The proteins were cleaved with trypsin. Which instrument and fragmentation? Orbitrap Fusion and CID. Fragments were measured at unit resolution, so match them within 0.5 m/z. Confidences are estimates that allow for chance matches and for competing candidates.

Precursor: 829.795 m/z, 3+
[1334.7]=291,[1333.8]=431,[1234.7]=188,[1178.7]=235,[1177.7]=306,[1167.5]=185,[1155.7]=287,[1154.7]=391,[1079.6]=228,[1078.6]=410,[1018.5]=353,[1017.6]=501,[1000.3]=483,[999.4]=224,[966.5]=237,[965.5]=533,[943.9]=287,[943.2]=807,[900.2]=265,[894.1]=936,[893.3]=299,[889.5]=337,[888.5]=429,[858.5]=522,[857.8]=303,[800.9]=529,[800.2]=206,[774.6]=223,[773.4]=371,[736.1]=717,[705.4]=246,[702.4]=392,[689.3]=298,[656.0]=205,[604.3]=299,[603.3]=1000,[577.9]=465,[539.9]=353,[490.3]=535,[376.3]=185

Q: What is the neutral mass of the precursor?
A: 2486.363 Da; that is (m/z − 1.00728) times 3.

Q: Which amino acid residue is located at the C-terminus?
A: That is lysine (K).

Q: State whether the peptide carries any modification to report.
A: Yes, record a TMT 6/10/11-plex tag on the N-terminus, carbamidomethylation on C3 and a TMT 6/10/11-plex tag on K18.

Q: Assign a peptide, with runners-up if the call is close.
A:
#1 [+229.1629]-ALC[+57.0215]DYLIVGVHEDAVLNK[+229.1629] [99%]

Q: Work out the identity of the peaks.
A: 376.3 -> y1 | 490.3 -> y2 | 577.9 -> y8²⁺ | 603.3 -> y3 | 604.3 -> y3 iso1 | 656.0 -> y10²⁺ | 689.3 -> b4 | 702.4 -> y4 | 705.4 -> y11²⁺ | 736.1 -> b11²⁺ | 773.4 -> y5 | 800.9 -> b12²⁺ | 857.8 -> b13²⁺ | 888.5 -> y6 | 893.3 -> b14²⁺ | 900.2 -> y14²⁺ | 943.2 -> b15²⁺ | 965.5 -> b6 | 966.5 -> b6 iso1 | 999.4 -> b16²⁺ or y7-H2O | 1017.6 -> y7 | 1018.5 -> y7 iso1 | 1078.6 -> b7 | 1079.6 -> b7 iso1 | 1154.7 -> y8 | 1155.7 -> y8 iso1 | 1177.7 -> b8 | 1178.7 -> b8 iso1 | 1234.7 -> b9 | 1333.8 -> b10 | 1334.7 -> b10 iso1